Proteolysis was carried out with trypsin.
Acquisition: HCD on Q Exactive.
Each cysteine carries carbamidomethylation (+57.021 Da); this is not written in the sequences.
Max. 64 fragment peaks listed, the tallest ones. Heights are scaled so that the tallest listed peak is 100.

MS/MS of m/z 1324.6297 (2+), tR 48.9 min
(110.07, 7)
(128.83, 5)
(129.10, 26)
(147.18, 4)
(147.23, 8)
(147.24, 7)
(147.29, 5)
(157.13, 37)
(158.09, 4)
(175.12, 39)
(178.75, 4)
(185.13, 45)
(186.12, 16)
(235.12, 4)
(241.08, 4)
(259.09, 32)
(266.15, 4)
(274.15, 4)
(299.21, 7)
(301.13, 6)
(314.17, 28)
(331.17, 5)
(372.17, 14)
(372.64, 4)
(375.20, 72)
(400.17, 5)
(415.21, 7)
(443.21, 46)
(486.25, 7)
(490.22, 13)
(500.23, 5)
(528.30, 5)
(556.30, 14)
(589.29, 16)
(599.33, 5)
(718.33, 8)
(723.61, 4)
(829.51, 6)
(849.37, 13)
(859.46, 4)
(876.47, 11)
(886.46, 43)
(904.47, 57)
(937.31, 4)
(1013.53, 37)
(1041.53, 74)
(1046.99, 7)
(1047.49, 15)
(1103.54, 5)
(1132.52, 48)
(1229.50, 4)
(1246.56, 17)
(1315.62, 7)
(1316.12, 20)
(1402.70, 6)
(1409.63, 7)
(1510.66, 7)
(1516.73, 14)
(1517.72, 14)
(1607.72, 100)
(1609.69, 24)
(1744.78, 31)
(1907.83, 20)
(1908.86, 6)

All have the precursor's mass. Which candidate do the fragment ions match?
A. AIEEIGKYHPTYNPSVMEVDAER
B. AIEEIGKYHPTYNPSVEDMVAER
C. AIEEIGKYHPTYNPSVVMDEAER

A (AIEEIGKYHPTYNPSVMEVDAER).

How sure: 0.99
Annotated peaks:
y14: 1607.72
b9: 1041.53
y3: 375.20
b8: 904.47
y10: 1132.52
b4: 443.21
b2: 185.13
b8-H2O: 886.46
y1: 175.12
a2: 157.13
a9: 1013.53
internal EE: 259.09
y15: 1744.78
b3: 314.17
y16: 1907.83
p-NH3++: 1316.12
y11: 1246.56
y5: 589.29
internal GK: 186.12
y18++ isotope: 1047.49
b13: 1516.73
b5: 556.30
internal IEE: 372.17
y7: 849.37
y4: 490.22
a8: 876.47
y6: 718.33
y18++: 1046.99
y12: 1409.63
internal IGK: 299.21
y13: 1510.66
a4: 415.21
imm. H: 110.07
internal GKYH: 486.25
p-H2O++: 1315.62
internal YH: 301.13
b12: 1402.70
a5: 528.30
y19++: 1103.54
y1-NH3: 158.09
internal HP: 235.12
internal EE-H2O: 241.08